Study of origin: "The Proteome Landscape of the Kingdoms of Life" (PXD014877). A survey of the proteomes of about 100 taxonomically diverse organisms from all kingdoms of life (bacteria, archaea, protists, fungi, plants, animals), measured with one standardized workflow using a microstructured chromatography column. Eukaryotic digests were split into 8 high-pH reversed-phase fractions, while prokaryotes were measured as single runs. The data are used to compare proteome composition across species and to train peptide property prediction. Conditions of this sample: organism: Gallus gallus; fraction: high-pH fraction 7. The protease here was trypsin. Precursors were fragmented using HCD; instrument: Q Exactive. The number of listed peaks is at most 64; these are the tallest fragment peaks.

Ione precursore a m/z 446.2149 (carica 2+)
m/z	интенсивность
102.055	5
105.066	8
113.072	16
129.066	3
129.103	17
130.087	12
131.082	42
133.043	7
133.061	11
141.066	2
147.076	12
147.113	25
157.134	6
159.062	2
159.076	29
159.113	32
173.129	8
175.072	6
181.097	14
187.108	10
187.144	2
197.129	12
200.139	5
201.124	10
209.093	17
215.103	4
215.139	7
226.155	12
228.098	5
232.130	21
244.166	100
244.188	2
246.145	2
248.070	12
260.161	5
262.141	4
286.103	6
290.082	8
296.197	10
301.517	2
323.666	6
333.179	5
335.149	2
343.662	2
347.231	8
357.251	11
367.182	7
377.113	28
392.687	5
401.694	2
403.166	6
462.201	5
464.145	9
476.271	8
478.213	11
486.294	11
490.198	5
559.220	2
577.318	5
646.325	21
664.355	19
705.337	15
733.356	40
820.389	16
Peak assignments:
244.166,y2
131.082,a2
733.356,y6
159.076,b2
377.113,internal-SC[Carbamidomethyl]E
147.113,y1
646.325,y5
129.103,y1-H2O
820.389,y7
147.076,internal-SS-CO
248.070,internal-SC[Carbamidomethyl]
130.087,y1-NH3
226.155,y2-H2O
486.294,y4
357.251,y3
464.145,internal-SSC[Carbamidomethyl]E
290.082,internal-C[Carbamidomethyl]E
367.182,y6²⁺
133.043,imm. C(cam)
323.666,y5²⁺
403.166,internal-C[Carbamidomethyl]EI
175.072,internal-SS
228.098,b3-H2O
102.055,imm. E
490.198,internal-SC[Carbamidomethyl]EI
401.694,y7-H2O²⁺
141.066,b2-H2O
Best match: ASSC[Carbamidomethyl]EIPK [very high]
Calculated monoisotopic mass: 890.4168 Da | Protein's organism: Gallus gallus | Termini: one end was not made by the enzyme